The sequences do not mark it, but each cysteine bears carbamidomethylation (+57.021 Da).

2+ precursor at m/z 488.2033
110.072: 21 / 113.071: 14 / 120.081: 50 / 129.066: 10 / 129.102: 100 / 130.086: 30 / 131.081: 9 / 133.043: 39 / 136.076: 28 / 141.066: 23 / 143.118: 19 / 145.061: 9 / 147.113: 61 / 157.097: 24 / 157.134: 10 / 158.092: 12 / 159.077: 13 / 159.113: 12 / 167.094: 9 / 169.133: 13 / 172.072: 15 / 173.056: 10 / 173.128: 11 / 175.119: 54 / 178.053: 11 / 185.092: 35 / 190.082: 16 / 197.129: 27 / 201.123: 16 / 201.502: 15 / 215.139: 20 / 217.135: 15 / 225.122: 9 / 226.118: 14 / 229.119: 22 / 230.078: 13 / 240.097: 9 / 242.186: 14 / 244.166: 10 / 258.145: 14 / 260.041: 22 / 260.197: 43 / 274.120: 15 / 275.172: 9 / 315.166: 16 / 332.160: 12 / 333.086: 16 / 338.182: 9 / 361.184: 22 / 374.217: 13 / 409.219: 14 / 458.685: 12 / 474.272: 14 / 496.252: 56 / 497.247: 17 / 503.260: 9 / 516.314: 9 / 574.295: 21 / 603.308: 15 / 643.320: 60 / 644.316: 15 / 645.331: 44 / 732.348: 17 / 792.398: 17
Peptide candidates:
- DGCFSAYR (0.99)
Modified residues: only the fixed ones
Molecular formula: C41H58N12O14S
Protein's organism: Tenebrio molitor
Precursor neutral mass: 974.392 Da
Residues whose order the peaks leave open: D1-G2
Explained peaks:
| m/z | ion |
|---|---|
| 120.081 | immonium F |
| 133.043 | immonium C(cam) |
| 136.076 | immonium Y |
| 145.061 | a2 |
| 158.092 | y1-NH3 |
| 173.056 | b2 |
| 175.119 | y1 |
| 333.086 | b3 |
| 338.182 | y2 |
| 409.219 | y3 |
| 496.252 | y4 |
| 643.320 | y5 |

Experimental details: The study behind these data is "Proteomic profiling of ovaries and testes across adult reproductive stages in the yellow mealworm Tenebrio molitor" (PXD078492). Sample from Tenebrio molitor. The enzyme used for digestion was trypsin. Fragment spectra were generated by HCD and measured on Q Exactive HF.